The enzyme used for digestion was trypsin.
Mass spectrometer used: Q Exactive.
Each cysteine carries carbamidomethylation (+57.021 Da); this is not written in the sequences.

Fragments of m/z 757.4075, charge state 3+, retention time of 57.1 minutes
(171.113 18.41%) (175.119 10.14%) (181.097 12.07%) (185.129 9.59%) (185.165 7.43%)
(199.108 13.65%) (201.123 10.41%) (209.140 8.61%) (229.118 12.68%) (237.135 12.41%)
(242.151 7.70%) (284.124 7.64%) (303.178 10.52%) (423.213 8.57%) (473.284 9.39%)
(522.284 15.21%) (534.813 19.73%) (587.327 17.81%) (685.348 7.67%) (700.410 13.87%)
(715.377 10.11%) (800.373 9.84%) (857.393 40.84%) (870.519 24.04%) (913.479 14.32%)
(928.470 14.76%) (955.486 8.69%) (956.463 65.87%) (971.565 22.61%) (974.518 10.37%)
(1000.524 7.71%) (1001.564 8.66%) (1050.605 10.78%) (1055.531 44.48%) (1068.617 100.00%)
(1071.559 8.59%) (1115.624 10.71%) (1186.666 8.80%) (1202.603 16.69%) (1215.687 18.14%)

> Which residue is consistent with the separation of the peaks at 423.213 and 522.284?
The gap is 99.071, which matches valine (V), residue mass 99.068.

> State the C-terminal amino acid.
The residue is arginine (R).

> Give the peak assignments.
175.119 (y1), 303.178 (y3), 473.284 (y5), 587.327 (y6), 700.410 (y7), 870.519 (y9), 971.565 (y10), 1068.617 (y11), 534.813 (y11++), 1215.687 (y12), 237.135 (b2), 423.213 (b3), 522.284 (b4), 685.348 (b5), 800.373 (b6), 857.393 (b7), 956.463 (b8), 1055.531 (b9), 1202.603 (b10), 1050.605 (y11-H2O), 209.140 (a2), 928.470 (a8), 171.113 (internal IG), 181.097 (internal PT-H2O), 199.108 (internal PT), 242.151 (internal AVA)

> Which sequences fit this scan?
* HVWVYDGVVFPTIGLNAVAGR 0.99

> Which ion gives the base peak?
The peak at m/z 1068.617 is assigned to y11, which represents the last 11 residues (PTIGLNAVAGR), charge 1+.

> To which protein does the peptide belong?
Amidohydrolase-related domain-containing protein (FRAAL3131, Q0RL30), residues 29 to 49.

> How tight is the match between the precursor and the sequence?
Expected m/z 757.4075; deviation 0.0 ppm.